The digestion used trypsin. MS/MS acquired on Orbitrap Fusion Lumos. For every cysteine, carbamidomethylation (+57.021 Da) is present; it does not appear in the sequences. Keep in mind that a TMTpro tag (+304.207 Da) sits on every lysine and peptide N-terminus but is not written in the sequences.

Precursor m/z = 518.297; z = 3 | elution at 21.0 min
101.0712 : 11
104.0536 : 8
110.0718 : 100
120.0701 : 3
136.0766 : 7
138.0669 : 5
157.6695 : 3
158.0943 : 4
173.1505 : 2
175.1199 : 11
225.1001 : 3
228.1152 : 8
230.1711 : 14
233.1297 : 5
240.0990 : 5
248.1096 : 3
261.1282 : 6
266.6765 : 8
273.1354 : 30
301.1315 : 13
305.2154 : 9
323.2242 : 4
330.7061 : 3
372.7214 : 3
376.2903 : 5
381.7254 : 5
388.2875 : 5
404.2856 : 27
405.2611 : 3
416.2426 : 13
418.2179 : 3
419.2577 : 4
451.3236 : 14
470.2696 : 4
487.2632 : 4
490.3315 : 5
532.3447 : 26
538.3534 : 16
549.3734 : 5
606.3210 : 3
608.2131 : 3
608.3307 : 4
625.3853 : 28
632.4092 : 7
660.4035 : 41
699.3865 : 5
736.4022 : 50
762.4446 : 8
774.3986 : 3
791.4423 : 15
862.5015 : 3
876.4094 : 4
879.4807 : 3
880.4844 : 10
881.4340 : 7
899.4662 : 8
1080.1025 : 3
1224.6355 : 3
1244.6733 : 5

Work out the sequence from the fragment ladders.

The uncharged mass of the precursor at m/z 518.297 (3+) is 1551.869 Da.

The y series is read from the C-terminus and starts from water plus a proton (19.018):
y1 451.3236: +432.3058 = K(+304.21)
y2 538.3534: +87.0298 = S
y3 625.3853: +87.0319 = S
y4 762.4446: +137.0593 = H
Mass difference, last y ion to MH+: 790.43 = unidentified residues

b series, read from the N-terminus, beginning at a proton (1.007):
b1 404.2856: +403.2783 = V with the terminal +304.21
b2 532.3447: +128.0591 = Q
b3 660.4035: +128.0588 = Q
b4 791.4423: +131.0388 = M

The peptide VQQMHSSK is the match, with a theoretical mass of 1551.869 Da.

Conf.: confident
Fragment annotation: y1 (451.3236), y2 (538.3534), y3 (625.3853), y4 (762.4446), y4^2+ (381.7254), b1 (404.2856), b2 (532.3447), b3 (660.4035), b4 (791.4423), y4-18^2+ (372.7214), a1 (376.2903), a3 (632.4092), int. HS (225.1001), imm(Q) (101.0712), imm(M) (104.0536), imm(H) (110.0718), cleaved tag (305.2154)